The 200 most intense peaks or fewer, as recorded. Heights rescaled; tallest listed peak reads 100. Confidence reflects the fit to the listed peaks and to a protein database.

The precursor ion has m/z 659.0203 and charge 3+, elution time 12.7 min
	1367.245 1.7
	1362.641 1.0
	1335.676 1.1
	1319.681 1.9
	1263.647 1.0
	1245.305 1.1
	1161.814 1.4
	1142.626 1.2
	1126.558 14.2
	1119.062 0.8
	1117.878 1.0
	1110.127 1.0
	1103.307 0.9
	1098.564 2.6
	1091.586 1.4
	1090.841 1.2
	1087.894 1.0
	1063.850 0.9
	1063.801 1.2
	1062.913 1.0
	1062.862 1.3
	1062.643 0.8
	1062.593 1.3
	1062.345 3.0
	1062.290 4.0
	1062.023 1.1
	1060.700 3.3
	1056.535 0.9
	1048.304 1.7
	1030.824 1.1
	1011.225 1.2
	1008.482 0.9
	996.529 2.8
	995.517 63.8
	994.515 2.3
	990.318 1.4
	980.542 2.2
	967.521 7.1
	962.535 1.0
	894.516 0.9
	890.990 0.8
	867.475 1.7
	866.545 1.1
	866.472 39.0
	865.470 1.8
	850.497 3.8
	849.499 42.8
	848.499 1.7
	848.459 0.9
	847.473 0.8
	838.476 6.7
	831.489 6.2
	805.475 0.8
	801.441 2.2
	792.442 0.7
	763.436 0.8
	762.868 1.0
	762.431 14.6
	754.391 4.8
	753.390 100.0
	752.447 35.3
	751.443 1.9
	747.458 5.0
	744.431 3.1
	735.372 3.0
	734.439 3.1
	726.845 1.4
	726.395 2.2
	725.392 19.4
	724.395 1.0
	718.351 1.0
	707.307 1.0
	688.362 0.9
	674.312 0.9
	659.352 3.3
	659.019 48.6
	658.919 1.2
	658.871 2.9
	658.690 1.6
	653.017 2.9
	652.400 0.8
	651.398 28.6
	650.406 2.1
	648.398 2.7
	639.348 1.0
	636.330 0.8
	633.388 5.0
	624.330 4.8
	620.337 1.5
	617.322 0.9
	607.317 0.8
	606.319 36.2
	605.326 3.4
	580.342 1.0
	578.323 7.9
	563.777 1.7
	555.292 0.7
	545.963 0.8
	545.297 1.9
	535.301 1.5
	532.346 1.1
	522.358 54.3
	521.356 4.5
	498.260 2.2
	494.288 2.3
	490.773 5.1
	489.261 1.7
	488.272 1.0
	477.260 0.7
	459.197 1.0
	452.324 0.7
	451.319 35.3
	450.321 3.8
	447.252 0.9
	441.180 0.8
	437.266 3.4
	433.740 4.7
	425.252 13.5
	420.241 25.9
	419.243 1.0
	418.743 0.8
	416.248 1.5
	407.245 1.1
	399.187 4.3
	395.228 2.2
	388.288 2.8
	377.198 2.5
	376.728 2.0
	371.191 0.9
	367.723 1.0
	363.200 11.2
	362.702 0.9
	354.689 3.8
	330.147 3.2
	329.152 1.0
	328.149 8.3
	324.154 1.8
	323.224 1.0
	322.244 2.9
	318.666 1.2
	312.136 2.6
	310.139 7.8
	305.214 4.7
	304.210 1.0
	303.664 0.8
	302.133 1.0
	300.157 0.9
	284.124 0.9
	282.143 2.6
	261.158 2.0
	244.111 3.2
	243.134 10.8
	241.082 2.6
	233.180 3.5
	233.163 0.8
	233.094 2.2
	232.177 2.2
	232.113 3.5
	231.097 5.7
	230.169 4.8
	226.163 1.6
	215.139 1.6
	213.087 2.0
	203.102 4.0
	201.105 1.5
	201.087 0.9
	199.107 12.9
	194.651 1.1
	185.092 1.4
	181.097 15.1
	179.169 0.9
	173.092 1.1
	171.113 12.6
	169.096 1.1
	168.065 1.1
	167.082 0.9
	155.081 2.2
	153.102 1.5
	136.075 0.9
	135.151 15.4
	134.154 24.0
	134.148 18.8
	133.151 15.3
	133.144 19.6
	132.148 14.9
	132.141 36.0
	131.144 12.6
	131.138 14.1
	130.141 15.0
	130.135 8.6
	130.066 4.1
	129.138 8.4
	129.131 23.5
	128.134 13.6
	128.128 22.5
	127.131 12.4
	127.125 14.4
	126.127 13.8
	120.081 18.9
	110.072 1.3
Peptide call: [+304.2071]-DWFIEMPTEAK[+304.2071] - very strong, 99%
Molecular formula: C79[13C]14H141N15[15N]4O25S | Explained intensity: 82% | Bonds covered: 10 of 10 | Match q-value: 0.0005 | Protein match: Microtubule-associated protein 2 (MAP2, P11137) | Species: Homo sapiens
Fragment ions: b3 = 753.390; b5 = 995.517; y2 = 522.358; precursor³⁺ = 659.019; y5 = 849.499; b4 = 866.472; b2 = 606.319; reporter ion = 132.141; y4 = 752.447; y1 = 451.319; y3 = 651.398; b1 = 420.241; reporter ion = 134.154; reporter ion = 129.131; reporter ion = 128.128; reporter ion = 133.144; a3 = 725.392; imm(F) = 120.081; reporter ion = 134.148; reporter ion = 135.151; reporter ion = 133.151; int. PT-H2O = 181.097; reporter ion = 130.141; reporter ion = 132.148; reporter ion = 127.125; b6 = 1126.558; reporter ion = 131.138; reporter ion = 126.127; reporter ion = 128.134; y5²⁺ = 425.252; int. PT = 199.107; reporter ion = 131.144; int. PT-CO = 171.113; reporter ion = 127.131; int. IE = 243.134; reporter ion = 130.135; reporter ion = 129.138; int. PTE = 328.149; a2 = 578.323; int. PTE-H2O = 310.139; a5 = 967.521; a4 = 838.476; y5-H2O = 831.489; int. TE = 231.097; y6²⁺ = 490.773; y3-H2O = 633.388; b3+i = 754.391; whole tag = 305.214; int. PTEA = 399.187; int. TE-CO = 203.102; y5+i = 850.497; precursor³⁺+i = 659.352; int. MPT = 330.147; y4-H2O = 734.439; b3-H2O = 735.372; precursor-H2O³⁺ = 653.017; b5+i = 996.529; a6 = 1098.564; int. MPT-H2O = 312.136; y6 = 980.542; a3+i = 726.395; int. TE-H2O = 213.087; y4²⁺ = 376.728; int. FI = 261.158; b4+i = 867.475; int. IE-CO = 215.139; y1²⁺ = 226.163; y5-H2O²⁺ = 416.248; int. EA-CO = 173.092; int. PTE+i = 329.152; y6-H2O = 962.535; int. TEA = 302.133; y4-H2O²⁺ = 367.723; int. EA = 201.087; b4-H2O = 848.459; int. TEA-H2O = 284.124; b2+i = 607.317; int. FI-CO = 233.163; y3+i = 652.400; y1+i = 452.324; y7²⁺ = 555.292

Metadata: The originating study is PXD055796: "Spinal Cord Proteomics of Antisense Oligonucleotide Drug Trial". The sample comes from Homo sapiens. Experimental condition: run type: fraction series; material: spinal cord tissue; extract: high-pH reversed-phase peptide fraction; fraction: 86. Enzyme used for proteolysis: trypsin. The fragmentation method was HCD, and the measurements were made on Orbitrap Astral.